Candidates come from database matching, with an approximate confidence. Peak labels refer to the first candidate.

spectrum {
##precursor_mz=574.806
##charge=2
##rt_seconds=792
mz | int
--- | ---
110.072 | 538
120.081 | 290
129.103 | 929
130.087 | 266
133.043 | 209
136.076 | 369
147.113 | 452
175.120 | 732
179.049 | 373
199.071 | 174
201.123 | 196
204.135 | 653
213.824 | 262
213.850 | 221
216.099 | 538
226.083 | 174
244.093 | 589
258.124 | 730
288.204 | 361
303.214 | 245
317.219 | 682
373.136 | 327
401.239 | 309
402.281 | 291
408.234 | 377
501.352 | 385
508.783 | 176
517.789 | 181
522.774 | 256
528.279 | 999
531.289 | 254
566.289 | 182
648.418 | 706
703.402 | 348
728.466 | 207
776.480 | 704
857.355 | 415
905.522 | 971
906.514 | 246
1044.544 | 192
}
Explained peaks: y1 +R 175.120 | y2 +K 303.214 | y3 +V 402.281 | y4 +V 501.352 | y5 +F 648.418 | y6 +Q 776.480 | y7 +E 905.522 | y8^2 +E 517.789 | b2 +NE 244.093 | b3 +E 373.136 | y8-H2O^2 508.783 | b2-H2O 226.083 | a2 216.099 | precursor-NH3^2 566.289 | imm. F 120.081
Potential peptides:
1. NEEQFVVKR (near certain)
Mods: none | Molecular formula: C50H81N15O16 | Intensity explained: 39% | Bond coverage: 8 of 8 | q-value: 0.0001 | Protein match: Uncharacterized protein isoform X1 (zgc:101699, A0AC58JIQ7) | Location: 20-28 | Stretches of unproven order: none

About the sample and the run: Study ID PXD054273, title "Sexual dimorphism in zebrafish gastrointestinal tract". Sample origin: Danio rerio. Proteolysis: trypsin. Spectra were recorded on Q Exactive HF using HCD fragmentation.